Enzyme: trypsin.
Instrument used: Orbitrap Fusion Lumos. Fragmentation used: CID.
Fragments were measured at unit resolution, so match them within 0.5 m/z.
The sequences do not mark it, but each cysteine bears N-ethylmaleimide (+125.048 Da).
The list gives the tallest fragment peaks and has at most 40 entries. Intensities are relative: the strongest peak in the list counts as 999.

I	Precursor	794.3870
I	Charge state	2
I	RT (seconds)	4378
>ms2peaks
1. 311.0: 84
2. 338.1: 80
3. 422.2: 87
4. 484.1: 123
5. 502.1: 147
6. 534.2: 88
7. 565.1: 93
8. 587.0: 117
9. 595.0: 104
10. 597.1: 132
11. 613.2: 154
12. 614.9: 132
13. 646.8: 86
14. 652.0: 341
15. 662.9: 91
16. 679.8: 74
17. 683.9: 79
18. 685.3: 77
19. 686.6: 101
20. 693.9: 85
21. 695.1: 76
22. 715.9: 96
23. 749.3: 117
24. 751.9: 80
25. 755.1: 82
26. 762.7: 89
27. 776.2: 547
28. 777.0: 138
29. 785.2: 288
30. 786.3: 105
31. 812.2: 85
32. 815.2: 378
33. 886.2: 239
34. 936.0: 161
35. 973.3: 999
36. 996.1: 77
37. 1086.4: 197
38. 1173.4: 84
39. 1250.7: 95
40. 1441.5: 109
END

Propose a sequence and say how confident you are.
LSADDISAYSNLYR - 99%

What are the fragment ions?
338.1: y2
484.1: b5-H2O
502.1: b5
565.1: y4
597.1: b6-H2O
614.9: b6
652.0: y5
683.9: b7-H2O
755.1: b8-H2O
785.2: prec-H2O 2+
815.2: y6
886.2: y7
936.0: b9
973.3: y8
1086.4: y9

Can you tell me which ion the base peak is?
It is y8 at m/z 973.3: the last 8 residues (SAYSNLYR), charge 1+.

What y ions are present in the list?
y2, y4, y5, y6, y7, y8 and y9.